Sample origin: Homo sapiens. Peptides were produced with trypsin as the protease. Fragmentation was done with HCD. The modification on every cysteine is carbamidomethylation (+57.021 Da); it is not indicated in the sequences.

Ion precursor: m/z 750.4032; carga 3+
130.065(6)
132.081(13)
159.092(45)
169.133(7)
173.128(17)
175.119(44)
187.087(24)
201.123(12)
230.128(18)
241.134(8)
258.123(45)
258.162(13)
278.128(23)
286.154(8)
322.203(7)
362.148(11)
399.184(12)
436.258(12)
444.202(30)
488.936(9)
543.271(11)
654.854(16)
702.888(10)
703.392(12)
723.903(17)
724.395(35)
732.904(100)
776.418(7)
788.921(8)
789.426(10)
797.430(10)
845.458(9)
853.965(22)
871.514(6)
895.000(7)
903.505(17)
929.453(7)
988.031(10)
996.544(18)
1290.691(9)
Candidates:
#1 AWWVLEPPGARDVEAQLRR - high, 90%
Explained intensity: 70% | Protein's organism: Homo sapiens | Measured neutral mass: 2248.188 Da | Order not fixed by the main ion series: A1-W2, P7-D12, V13-E14, A15-R18
What each peak is: 732.904: y13^2, 258.123: b2, 159.092: Imm-W, 175.119: y1, 724.395: y13-17^2, 444.202: b3, 853.965: y15^2, 230.128: a2, 996.544: y17^2, 723.903: y13-18^2, 903.505: y16^2, 258.162: int(WV-28), 436.258: y7^2, 543.271: b4, 789.426: y14-17^2+i, 797.430: y14^2, 988.031: y17-17^2, 845.458: y15-17^2, 788.921: y14-17^2, 286.154: int(WV), 322.203: y5^2, 871.514: y7